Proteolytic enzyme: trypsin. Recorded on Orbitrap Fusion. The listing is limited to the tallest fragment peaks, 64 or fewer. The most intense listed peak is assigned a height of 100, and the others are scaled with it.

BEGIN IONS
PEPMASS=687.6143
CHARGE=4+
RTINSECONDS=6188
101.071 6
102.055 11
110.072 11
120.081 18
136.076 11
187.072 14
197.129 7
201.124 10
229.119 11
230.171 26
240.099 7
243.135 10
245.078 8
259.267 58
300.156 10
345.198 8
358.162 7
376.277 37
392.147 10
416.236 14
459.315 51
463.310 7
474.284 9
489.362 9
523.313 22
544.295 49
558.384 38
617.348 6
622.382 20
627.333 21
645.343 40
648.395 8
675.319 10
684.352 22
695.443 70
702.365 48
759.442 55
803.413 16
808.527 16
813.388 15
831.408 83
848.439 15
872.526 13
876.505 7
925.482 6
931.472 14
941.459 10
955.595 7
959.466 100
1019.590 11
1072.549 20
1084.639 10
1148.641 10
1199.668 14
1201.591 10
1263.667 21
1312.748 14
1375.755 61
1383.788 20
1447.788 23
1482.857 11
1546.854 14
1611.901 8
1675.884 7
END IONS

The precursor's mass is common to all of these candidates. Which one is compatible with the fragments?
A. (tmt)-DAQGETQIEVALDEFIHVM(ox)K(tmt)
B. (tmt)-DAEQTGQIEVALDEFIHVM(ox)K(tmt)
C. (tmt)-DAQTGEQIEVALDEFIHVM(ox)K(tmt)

(C)
A count of matched b and y ions gives 18 for A, 17 for B and 20 for C.

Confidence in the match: firm
Peak identities: 101.071 imm Q, 102.055 imm E, 110.072 imm H, 120.081 imm F, 187.072 GE internal, 201.124 EV-CO internal, 229.119 EV internal, 230.171 tag ion, 243.135 IE internal, 245.078 DE internal, 300.156 EVA internal, 345.198 b1, 358.162 LDE internal, 376.277 y1, 392.147 DEF internal, 416.236 b2, 459.315 y2-CH4SO, 523.313 y2, 544.295 b3, 558.384 y3-CH4SO, 617.348 a4, 622.382 y3, 627.333 b4-H2O, 645.343 b4, 684.352 b5-H2O, 695.443 y4-CH4SO, 702.365 b5, 759.442 y4, 803.413 a6, 808.527 y5-CH4SO, 831.408 b6, 872.526 y5, 931.472 a7, 941.459 b7-H2O, 955.595 y6-CH4SO, 959.466 b7, 1019.590 y6, 1072.549 b8, 1084.639 y7-CH4SO, 1148.641 y7, 1199.668 y8-CH4SO, 1201.591 b9, 1263.667 y8, 1312.748 y9-CH4SO, 1383.788 y10-CH4SO, 1447.788 y10, 1482.857 y11-CH4SO, 1546.854 y11, 1611.901 y12-CH4SO, 1675.884 y12